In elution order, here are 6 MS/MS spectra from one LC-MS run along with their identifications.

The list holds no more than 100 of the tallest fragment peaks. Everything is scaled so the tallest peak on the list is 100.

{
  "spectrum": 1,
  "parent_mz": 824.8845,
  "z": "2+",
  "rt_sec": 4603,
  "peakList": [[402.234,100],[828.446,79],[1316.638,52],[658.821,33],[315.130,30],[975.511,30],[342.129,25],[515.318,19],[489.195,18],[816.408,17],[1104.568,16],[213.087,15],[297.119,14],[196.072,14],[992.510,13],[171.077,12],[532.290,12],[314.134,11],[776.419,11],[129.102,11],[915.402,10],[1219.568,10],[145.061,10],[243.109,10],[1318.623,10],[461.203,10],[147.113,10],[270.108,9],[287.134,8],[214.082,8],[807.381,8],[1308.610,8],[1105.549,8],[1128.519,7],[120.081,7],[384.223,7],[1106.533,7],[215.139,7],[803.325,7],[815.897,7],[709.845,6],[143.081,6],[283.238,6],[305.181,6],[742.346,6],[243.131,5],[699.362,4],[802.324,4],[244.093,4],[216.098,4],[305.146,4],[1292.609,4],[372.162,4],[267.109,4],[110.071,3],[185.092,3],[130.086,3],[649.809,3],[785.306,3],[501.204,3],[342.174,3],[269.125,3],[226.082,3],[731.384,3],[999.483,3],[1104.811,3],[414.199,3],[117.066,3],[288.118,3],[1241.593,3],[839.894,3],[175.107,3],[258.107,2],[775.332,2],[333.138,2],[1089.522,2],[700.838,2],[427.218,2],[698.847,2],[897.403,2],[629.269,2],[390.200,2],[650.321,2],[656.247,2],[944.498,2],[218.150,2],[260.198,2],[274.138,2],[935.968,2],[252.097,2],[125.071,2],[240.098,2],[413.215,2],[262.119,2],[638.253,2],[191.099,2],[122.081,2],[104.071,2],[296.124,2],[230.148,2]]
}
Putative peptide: GSSTPDEFPTDIPGTK (confidence 0.90)
Molecular formula: C71H109N17O28
Error: -5.1 ppm
Matched intensity: 59%
From protein: Eukaryotic translation initiation factor 2 subunit 3 (EIF2S3, P41091)
Order taken from the database: G1-S2, S3-T4, P5-E7, T10-D11, G14-T15
Fragment matches:
  147.113 y1
  305.181 y3
  402.234 y4
  515.318 y5
  731.384 y7
  828.446 y8
  975.511 y9
  1316.638 y12
  658.821 y12²⁺
  145.061 b2
  333.138 b4
  129.102 y1-H2O
  130.086 y1-NH3
  230.148 y2-H2O
  384.223 y4-H2O
  649.809 y12-H2O²⁺
  700.838 y13-NH3²⁺
  214.082 b3-H2O
  315.130 b4-H2O
  656.247 b7-H2O
  803.325 b8-H2O
  117.066 a2
  305.146 a4
  185.092 int PD-CO
  213.087 int PD
  296.124 int TPD-H2O
  314.134 int TPD
  342.129 int PDE
  427.218 int PTDI
  461.203 int FPTD
  489.195 int PDEF
  120.081 F immonium

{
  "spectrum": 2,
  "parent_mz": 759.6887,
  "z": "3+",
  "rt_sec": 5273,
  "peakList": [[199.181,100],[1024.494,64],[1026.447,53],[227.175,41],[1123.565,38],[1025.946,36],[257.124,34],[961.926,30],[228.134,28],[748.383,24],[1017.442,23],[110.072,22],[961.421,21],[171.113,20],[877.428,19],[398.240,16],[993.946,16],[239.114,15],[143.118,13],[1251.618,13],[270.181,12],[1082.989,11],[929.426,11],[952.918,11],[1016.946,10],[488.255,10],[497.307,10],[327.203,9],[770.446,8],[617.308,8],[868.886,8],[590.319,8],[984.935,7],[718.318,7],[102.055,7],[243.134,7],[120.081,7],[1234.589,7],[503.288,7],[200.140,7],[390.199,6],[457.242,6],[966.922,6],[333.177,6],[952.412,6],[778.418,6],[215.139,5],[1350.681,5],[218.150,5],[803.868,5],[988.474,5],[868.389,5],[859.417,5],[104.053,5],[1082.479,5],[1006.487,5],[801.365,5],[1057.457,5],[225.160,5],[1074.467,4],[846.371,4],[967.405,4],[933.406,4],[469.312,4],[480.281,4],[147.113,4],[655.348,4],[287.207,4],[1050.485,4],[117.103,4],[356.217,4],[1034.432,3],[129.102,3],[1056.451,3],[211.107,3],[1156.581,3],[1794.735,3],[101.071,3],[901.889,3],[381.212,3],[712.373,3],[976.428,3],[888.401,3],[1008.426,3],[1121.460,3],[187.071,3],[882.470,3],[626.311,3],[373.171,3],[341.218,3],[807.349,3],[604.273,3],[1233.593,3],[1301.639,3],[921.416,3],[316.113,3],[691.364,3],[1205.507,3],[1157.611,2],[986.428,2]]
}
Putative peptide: LLEGEESRLESGMQNM(ox)SIHT (confidence 0.99)
Molecular formula: C92H153N27O36S2
Error: +1.3 ppm
Matched intensity: 50%
From protein: Keratin, type II cytoskeletal 8 (KRT8, P05787)
Order taken from the database: G4-E5, S7-E10, G12-M13, S17-I18, H19-T20
Fragment matches:
  257.124 y2
  457.242 y4
  604.273 y5
  718.318 y6
  846.371 y7
  1034.432 y9
  1121.460 y10
  803.868 y14²⁺
  868.389 y15²⁺
  961.421 y17²⁺
  1025.946 y18²⁺
  1082.479 y19²⁺
  227.175 b2
  356.217 b3
  1156.581 b10
  102.055 y1-H2O
  239.114 y2-H2O
  929.426 y17-CH4SO²⁺
  952.412 y17-H2O²⁺
  952.918 y17-NH3²⁺
  993.946 y18-CH4SO²⁺
  1016.946 y18-H2O²⁺
  1017.442 y18-NH3²⁺
  1050.485 y19-CH4SO²⁺
  199.181 a2
  316.113 int EGE
  101.071 Q immonium
  104.053 M immonium
  110.072 H immonium
  868.886 y15²⁺+i
  961.926 y17²⁺+i
  1026.447 y18²⁺+i
  1082.989 y19²⁺+i

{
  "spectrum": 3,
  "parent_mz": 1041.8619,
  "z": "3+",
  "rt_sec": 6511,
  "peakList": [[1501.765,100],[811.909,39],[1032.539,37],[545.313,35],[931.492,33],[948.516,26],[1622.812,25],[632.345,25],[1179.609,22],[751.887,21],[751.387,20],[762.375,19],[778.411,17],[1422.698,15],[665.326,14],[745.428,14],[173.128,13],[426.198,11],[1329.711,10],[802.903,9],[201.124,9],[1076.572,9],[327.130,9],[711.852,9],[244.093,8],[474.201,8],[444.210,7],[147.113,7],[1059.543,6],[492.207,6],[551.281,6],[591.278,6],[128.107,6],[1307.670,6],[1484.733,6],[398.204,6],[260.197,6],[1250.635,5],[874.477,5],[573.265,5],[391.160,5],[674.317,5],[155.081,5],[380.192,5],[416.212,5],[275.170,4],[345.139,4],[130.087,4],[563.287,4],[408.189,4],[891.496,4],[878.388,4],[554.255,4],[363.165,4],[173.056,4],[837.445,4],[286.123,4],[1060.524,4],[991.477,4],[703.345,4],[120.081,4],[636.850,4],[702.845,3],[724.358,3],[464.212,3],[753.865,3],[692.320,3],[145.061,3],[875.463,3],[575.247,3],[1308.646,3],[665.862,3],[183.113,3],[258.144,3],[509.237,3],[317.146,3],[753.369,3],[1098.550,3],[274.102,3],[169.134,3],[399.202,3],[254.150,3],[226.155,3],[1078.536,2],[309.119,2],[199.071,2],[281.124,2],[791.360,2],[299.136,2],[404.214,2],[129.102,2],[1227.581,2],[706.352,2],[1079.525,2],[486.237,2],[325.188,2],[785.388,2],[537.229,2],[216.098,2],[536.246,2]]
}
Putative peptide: (carb)-DPKIAVAAQNC(cam)YKVTNGAFTGEISPGMIK (confidence 0.90)
Molecular formula: C136H219N37O43S2
Error: +3.5 ppm
Matched intensity: 30%
From protein: Triosephosphate isomerase (TPI1, P60174)
Order taken from the database: D1-Y12, K13-N16, P25-M27
Fragment matches:
  147.113 y1
  260.197 y2
  545.313 y5
  632.345 y6
  745.428 y7
  874.477 y8
  931.492 y9
  1032.539 y10
  1179.609 y11
  1250.635 y12
  1307.670 y13
  875.463 y17²⁺
  129.102 y1-H2O
  130.087 y1-NH3
  702.845 y14-NH3²⁺
  753.369 y15-NH3²⁺
  802.903 y16-NH3²⁺
  551.281 b5-NH3
  325.188 b6-H2O²⁺
  1484.733 b13-H2O
  286.123 int PGM
  120.081 F immonium
  703.345 y14-NH3²⁺+i
  753.865 y15-NH3²⁺+i

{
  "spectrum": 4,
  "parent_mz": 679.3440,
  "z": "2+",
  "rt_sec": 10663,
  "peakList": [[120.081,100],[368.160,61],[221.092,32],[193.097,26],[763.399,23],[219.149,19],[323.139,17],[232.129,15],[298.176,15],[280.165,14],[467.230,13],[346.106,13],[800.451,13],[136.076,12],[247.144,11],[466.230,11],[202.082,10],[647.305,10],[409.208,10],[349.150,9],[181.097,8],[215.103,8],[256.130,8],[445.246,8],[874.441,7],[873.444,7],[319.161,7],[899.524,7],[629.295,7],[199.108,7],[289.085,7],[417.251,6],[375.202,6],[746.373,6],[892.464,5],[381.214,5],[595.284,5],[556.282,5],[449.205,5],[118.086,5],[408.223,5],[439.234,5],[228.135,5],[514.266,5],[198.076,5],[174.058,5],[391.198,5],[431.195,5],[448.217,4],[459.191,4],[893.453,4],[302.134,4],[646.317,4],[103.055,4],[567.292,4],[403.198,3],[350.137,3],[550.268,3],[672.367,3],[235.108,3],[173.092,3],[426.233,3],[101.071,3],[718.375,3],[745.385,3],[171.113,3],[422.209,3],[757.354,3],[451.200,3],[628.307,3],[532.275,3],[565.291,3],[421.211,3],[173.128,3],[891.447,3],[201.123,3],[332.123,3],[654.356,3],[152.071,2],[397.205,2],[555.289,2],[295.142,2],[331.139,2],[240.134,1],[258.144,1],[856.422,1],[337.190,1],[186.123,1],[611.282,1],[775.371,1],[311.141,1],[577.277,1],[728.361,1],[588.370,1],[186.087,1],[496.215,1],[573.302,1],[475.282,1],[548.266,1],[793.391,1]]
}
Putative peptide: GYFVQPTVFSNV (confidence 0.99)
Molecular formula: C65H92N14O18
Error: +1.5 ppm
Matched intensity: 71%
From protein: Aldehyde dehydrogenase 1A1 (ALDH1A1, P00352)
Order taken from the database: G1-Y2, P6-T7
Fragment matches:
  118.086 y1
  232.129 y2
  319.161 y3
  466.230 y4
  763.399 y7
  221.092 b2
  368.160 b3
  467.230 b4
  595.284 b5
  793.391 b7
  892.464 b8
  215.103 y2-NH3
  302.134 y3-NH3
  448.217 y4-H2O
  449.205 y4-NH3
  548.266 y5-NH3
  745.385 y7-H2O
  746.373 y7-NH3
  873.444 y8-H2O
  577.277 b5-H2O
  775.371 b7-H2O
  874.441 b8-H2O
  193.097 a2
  439.234 a4
  567.292 a5
  171.113 int PT-CO
  173.128 int TV-CO
  181.097 int PT-H2O
  199.108 int PT
  201.123 int TV
  202.082 int SN
  219.149 int FV-CO
  228.135 int VQ
  235.108 int FS
  247.144 int FV
  280.165 int PTV-H2O
  298.176 int PTV
  311.141 int YF
  331.139 int FSN-H2O
  349.150 int FSN
  375.202 int FVQ
  426.233 int VQPT
  445.246 int PTVF
  532.275 int PTVFS
  646.317 int PTVFSN
  101.071 Q immonium
  120.081 F immonium
  136.076 Y immonium

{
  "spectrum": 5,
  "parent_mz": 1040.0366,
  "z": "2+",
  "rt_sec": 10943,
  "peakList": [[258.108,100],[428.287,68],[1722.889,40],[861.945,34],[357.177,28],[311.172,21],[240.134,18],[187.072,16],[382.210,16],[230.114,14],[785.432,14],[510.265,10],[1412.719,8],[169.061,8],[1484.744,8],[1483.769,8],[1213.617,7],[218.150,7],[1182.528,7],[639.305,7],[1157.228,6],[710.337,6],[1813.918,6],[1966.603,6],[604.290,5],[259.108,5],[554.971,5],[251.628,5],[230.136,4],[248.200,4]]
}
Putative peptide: (ac)-SGAVPAAAAQEAVEEDIPIAK (confidence 0.90)
Molecular formula: C90H147N23O33
Error: +2.6 ppm
Matched intensity: 85%
From protein: Large ribosomal subunit protein bL12m (MRPL12, P52815)
Order taken from the database: S1-G2, P5-A7, A9-Q10, E11-E14, E15-I17, P18-I19, A20-K21
Fragment matches:
  218.150 y2
  428.287 y4
  785.432 y7
  1213.617 y11
  1412.719 y13
  1483.769 y14
  1722.889 y17
  861.945 y17²⁺
  187.072 b2
  258.108 b3
  357.177 b4
  169.061 b2-H2O
  230.114 a3
  240.134 int PAA
  311.172 int PAAA
  382.210 int PAAAA
  510.265 int PAAAAQ

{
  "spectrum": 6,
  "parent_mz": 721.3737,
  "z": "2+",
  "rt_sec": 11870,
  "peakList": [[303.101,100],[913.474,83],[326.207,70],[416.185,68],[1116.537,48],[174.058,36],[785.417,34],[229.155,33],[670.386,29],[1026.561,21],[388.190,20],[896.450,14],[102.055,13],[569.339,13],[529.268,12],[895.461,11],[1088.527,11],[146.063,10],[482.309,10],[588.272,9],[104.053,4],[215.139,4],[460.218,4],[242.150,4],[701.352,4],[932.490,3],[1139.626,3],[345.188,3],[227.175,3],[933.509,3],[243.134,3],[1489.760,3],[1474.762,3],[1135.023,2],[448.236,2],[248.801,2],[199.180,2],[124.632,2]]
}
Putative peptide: (ac)-MELIQDTSRPPL (confidence 0.99)
Molecular formula: C62H104N16O21S
Error: +3.2 ppm
Matched intensity: 94%
Order taken from the database: P11-L12
Fragment matches:
  229.155 y2
  326.207 y3
  482.309 y4
  569.339 y5
  670.386 y6
  785.417 y7
  913.474 y8
  1026.561 y9
  174.058 b1
  303.101 b2
  416.185 b3
  529.268 b4
  1116.537 b9
  895.461 y8-H2O
  896.450 y8-NH3
  448.236 y8-H2O²⁺
  146.063 a1
  388.190 a3
  199.180 int LI-CO
  215.139 int EL-CO
  227.175 int LI
  242.150 int IQ
  243.134 int EL
  345.188 int TSR
  460.218 int DTSR
  102.055 E immonium
  104.053 M immonium

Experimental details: The sample material stems from Homo sapiens. For these spectra the fragmentation method was HCD.